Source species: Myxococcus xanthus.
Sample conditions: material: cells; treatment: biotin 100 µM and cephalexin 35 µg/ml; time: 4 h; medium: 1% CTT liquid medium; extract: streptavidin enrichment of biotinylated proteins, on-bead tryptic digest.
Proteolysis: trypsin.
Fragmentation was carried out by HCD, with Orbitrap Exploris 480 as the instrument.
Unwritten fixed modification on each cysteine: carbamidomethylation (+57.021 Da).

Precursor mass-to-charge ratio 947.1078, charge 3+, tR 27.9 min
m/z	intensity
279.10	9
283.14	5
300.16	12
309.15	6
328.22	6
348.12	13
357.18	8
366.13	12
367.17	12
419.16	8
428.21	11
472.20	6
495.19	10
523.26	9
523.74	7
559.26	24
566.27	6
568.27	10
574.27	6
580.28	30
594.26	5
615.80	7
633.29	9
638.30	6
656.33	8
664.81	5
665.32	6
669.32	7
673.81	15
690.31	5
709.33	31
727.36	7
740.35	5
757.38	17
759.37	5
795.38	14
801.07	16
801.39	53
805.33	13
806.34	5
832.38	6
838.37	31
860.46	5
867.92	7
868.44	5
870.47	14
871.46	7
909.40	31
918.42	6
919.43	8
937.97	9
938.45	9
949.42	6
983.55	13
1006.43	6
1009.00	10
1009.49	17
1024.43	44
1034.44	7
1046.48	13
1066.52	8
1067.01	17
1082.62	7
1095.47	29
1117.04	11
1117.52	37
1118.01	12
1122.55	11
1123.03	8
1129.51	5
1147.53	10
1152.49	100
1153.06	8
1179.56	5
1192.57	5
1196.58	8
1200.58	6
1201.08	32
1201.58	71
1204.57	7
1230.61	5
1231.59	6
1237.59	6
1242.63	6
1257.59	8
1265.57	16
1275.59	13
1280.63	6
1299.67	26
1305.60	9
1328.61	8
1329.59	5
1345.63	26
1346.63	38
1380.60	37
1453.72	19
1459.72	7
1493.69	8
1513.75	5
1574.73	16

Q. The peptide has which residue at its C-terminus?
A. Alanine, written A.

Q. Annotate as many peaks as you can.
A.
300.16	int. AID
309.15	b4-H2O
348.12	int. YSD-H2O
357.18	int. DLQ
366.13	int. YSD
367.17	y4
428.21	int. DLQA
523.26	y5
568.27	b7
580.28	y6
633.29	y13++
669.32	b8
709.33	y7
832.38	b9
838.37	y8
909.40	y9
919.43	b10
1006.43	y10-H2O
1024.43	y10
1034.44	b11
1095.47	y11
1129.51	b12-H2O
1147.53	b12
1152.49	y12
1265.57	y13
1275.59	b13
1305.60	y26++
1328.61	b14-H2O
1329.59	b14-NH3
1346.63	b14
1380.60	y14
1459.72	b15
1493.69	y15
1574.73	b16

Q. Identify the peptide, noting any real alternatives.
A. GATPPGSTYSDLQAIDIGADAEEGRYGGA
Probability: 0.99
Runners-up: nothing close

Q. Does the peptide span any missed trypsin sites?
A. No cut occurred after R25, so the count is 1.

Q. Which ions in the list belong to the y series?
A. y4, y5, y6, y7, y8, y9, y10, y11, y12, y13, y14, y15 and y26.

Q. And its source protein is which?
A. Cytochrome-c oxidase (HNV28_35310, A0A7Y4MVB6), residues 107 to 135.